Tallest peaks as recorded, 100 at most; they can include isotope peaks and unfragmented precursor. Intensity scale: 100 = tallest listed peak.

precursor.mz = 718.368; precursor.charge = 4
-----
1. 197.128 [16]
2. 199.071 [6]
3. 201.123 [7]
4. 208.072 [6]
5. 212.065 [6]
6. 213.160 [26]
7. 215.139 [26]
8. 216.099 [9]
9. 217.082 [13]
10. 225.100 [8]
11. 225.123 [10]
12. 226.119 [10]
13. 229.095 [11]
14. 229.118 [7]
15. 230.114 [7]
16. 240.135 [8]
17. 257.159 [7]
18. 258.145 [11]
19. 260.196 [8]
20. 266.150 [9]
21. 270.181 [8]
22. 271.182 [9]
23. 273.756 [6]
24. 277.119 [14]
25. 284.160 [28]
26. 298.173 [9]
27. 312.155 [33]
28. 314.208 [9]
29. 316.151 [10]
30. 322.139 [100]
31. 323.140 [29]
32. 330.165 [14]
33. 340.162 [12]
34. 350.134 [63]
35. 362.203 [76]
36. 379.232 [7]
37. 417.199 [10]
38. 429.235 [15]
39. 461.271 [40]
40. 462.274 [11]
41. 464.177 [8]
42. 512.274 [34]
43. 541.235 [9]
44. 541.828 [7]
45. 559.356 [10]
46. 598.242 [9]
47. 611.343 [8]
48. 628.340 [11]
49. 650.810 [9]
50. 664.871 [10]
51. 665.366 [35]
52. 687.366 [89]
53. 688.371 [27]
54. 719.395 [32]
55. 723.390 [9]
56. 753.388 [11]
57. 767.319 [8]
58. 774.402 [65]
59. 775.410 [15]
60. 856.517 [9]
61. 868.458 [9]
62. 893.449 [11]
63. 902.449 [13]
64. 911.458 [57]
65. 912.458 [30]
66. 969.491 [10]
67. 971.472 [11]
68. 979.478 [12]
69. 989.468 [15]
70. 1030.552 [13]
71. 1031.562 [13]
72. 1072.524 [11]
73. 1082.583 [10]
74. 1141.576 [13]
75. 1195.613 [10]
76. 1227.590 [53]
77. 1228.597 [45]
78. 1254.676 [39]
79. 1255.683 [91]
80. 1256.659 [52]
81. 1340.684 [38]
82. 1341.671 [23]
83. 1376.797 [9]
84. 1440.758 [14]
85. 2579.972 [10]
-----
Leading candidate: [Carbamidomethyl]-YENNKPVSIDTIVISTQHSPEVSQK [very low]; YE[Carbamidomethyl]NNKPVSIDTIVISTQHSPEVSQK [very low]
Precursor neutral mass: 2869.443 Da
Fragment ions (first sequence):
- 362.203: y3
- 461.271: y4
- 687.366: y6
- 774.402: y7
- 911.458: y8
- 1227.590: y11
- 1340.684: y12
- 350.134: b2
- 464.177: b3
- 902.449: b7
- 989.468: b8
- 257.159: y2-H2O
- 258.145: y2-NH3
- 893.449: y8-H2O
- 650.810: b11-H2O²⁺
- 322.139: a2
- 197.128: internal-PV
- 199.071: internal-DT-H2O
- 201.123: internal-SI
- 213.160: internal-IV
- 215.139: internal-TI
- 216.099: internal-SQ
- 217.082: internal-DT
- 225.100: internal-HS
- 229.095: internal-NN
- 229.118: internal-ID
- 230.114: internal-TQ
- 266.150: internal-PVS-H2O
- 284.160: internal-PVS
- 312.155: internal-IDT-H2O
- 314.208: internal-TIV
- 316.151: internal-SID
- 330.165: internal-IDT
- 417.199: internal-SIDT
- 429.235: internal-DTIV
- 512.274: internal-PVSID
- 323.140: a2 13C
- 462.274: y4 13C
- 688.371: y6 13C
- 775.410: y7 13C
- 912.458: y8 13C
- 1228.597: y11 13C

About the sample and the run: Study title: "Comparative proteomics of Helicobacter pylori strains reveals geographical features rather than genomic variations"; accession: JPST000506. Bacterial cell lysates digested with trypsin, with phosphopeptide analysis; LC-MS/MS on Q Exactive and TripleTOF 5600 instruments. Sample conditions: organism: Helicobacter pylori. Cleaved with trypsin.